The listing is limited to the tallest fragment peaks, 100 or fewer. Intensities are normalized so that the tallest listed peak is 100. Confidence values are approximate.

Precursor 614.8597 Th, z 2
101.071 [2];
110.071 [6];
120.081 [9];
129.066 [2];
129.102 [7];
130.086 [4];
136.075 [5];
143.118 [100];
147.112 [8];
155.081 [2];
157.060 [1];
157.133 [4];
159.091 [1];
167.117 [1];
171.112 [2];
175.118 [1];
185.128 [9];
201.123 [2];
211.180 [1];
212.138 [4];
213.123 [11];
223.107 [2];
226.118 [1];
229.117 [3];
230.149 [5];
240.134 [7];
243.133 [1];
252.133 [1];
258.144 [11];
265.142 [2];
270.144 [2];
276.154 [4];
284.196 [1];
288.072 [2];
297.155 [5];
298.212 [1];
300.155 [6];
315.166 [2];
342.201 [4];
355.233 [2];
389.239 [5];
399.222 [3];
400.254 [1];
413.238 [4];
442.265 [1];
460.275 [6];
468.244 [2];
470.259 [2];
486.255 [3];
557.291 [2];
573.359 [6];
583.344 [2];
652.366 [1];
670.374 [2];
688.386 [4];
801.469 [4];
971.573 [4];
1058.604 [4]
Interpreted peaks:
143.118 a1
258.144 b2
185.128 int(LA)
147.112 y1
240.134 b2-H2O
129.102 y1-H2O
300.155 int(DLA)
573.359 y5
460.275 y4
230.149 a2
297.155 b3-H2O
389.239 y3
276.154 y2
801.469 y7
1058.604 y10
971.573 y9
342.201 int(LLD)
157.133 int(LA-CO)
130.086 y1-NH3
688.386 y6
413.238 int(LDLA)
229.117 int(LD)
399.222 int(GLLD)
201.123 int(LD-CO)
670.374 y6-H2O
315.166 b3
171.112 b1
442.265 y4-H2O
243.133 int(LE)
298.212 int(LAL)
284.196 int(GLL)
Rank 1: [Carbamidomethyl]-LSGLLDLALEK
ID confidence: fairly confident
Molecular formula: C55H97N13O18
Calculated monoisotopic mass: 1227.7075 Da
Bonds covered: 10 of 10
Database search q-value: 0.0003
Observed mass: 1227.705 Da
Residues the ladder does not order: none

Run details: This sample is of Rattus norvegicus origin. Experimental condition: method: nanoLC-MS/MS, data-dependent acquisition, label-free. Protease: trypsin.